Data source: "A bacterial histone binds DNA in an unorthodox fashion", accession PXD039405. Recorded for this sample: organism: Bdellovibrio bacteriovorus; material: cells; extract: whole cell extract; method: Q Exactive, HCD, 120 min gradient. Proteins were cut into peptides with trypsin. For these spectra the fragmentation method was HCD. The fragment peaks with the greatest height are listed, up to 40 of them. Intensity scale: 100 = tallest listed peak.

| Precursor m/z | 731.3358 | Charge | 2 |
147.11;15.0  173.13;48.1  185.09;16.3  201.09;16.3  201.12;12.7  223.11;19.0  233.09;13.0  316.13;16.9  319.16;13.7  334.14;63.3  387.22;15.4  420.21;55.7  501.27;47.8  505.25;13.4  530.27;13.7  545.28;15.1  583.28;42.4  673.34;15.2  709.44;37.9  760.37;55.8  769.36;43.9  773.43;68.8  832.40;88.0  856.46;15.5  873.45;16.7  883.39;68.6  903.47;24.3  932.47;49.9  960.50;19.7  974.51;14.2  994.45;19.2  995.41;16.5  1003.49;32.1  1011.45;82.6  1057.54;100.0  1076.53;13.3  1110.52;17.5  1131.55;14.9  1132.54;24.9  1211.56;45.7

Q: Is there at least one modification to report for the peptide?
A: None.

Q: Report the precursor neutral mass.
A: The neutral mass is 1460.657 Da, from (m/z − 1.00728) × 2.

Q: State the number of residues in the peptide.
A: Its length is 12 residues.

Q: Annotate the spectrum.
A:
- y1, 147.11
- y3, 319.16
- y4, 420.21
- y5, 583.28
- y6, 769.36
- y7, 883.39
- y8, 1011.45
- y9, 1110.52
- y10, 1211.56
- b2-H2O, 233.09
- b3-H2O, 334.14
- a2, 223.11

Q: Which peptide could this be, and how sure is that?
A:
1) YSTVQNWYTGDK - 99%
Likely co-fragmented peptide: NRIDEFGVAEPSISQQGANR (3+), giving y5 545.28, y6 673.34, y7 760.37, b7 832.40, y8 873.45, y10 1057.54